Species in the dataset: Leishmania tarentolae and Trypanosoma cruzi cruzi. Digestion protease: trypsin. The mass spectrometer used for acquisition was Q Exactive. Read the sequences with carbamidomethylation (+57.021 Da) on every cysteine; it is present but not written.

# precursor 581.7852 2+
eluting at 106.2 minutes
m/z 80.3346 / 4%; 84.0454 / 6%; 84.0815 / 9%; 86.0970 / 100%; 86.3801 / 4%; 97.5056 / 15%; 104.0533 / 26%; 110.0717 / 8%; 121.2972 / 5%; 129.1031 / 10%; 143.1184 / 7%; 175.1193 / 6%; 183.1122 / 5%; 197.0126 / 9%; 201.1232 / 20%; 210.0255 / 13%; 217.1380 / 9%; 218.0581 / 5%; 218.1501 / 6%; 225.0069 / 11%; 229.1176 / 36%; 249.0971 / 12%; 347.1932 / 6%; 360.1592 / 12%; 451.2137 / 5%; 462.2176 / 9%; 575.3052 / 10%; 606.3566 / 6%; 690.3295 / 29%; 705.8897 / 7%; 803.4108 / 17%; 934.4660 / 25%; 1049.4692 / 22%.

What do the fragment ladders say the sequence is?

Precursor record: m/z 581.7852 | charge 2+ | neutral mass 1161.556 Da.

We read the y series from the C-terminus, starting from water plus a proton (19.018):
y2 218.1501: +199.1323 = possibly A + K (order not shown)
y3 347.1932: +129.0431 = E
y4 462.2176: +115.0244 = D
y5 575.3052: +113.0876 = L/I
y6 690.3295: +115.0243 = D
y7 803.4108: +113.0813 = L/I
y8 934.4660: +131.0552 = M
From the last y ion to the whole peptide (MH+): 228.10 = possibly D + L/I, or E + V, or M + P, or N + N (order not shown)

The b-ion series, read from the N-terminus, with a start of 1.007 (one proton):
b2 229.1176: +228.1103 = possibly D + L/I, or E + V, or M + P (order not shown)
b3 360.1592: +131.0416 = M

The steps fix [228.1103]MLDLDE[199.1323], where a mass stands for residues that they leave open. Any L could be I.

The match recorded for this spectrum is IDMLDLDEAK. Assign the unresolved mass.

Gap 228.1103 -> ID (228.111)
Gap 199.1323 -> AK (199.132)
The whole peptide comes to 1161.559 Da, against 1161.556 measured.

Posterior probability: 0.99
Peak labels: y2 (218.15), y3 (347.19), y4 (462.22), y5 (575.31), y6 (690.33), y7 (803.41), y8 (934.47), y9 (1049.47), b2 (229.12), b3 (360.16), y1-H2O (129.10), a2 (201.12), immonium E-H2O (84.05), immonium K-NH3 (84.08), immonium L/I (86.10), immonium M (104.05)